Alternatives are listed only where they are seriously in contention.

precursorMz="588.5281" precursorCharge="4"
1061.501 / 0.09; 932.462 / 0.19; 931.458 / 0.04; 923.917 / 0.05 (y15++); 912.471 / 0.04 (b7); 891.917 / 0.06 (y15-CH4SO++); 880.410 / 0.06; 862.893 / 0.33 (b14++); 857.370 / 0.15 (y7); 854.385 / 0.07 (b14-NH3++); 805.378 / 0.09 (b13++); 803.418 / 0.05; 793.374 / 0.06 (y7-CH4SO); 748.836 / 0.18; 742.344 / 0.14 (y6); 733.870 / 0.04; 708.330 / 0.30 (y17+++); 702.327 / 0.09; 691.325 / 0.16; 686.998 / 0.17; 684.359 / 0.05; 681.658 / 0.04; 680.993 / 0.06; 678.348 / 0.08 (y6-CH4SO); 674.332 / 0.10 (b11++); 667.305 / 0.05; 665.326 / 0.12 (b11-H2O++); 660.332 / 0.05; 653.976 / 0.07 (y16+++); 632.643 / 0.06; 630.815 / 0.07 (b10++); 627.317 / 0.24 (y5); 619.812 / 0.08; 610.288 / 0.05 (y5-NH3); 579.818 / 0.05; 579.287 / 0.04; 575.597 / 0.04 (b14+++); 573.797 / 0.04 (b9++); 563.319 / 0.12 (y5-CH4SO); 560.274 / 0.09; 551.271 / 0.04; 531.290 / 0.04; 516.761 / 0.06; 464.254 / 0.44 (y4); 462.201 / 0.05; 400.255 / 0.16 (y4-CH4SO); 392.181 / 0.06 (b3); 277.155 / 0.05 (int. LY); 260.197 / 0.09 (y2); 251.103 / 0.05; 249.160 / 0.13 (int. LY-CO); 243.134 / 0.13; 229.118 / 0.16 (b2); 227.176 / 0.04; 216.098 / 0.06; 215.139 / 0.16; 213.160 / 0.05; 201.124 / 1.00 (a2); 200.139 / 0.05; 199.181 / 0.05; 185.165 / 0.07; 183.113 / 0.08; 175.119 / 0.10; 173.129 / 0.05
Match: DLYLNHRPHNSFDDYGM(ox)LK (confidence 0.99)
Modifications: oxidation on M17 | Chemical formula: C104H151N29O32S | Calculated monoisotopic mass: 2350.0801 Da | Intensity explained: 61% | Bonds covered: 12 of 18 | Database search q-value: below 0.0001 | Protein match: Protein xmas (xmas, Q9U3V9) | Protein positions: 549-567 | Organism: Drosophila melanogaster | Residues whose order the peaks leave open: D1-L2, N5-R7, P8-H9, G16-M17, L18-K19

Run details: The sample originates from Drosophila melanogaster. Recorded for this sample: strain: S2R+; material: cells; genotype: control knockdown (lacZ dsRNA). Proteins were proteolysed with trypsin. Instrument = Q Exactive Plus; fragmentation = HCD.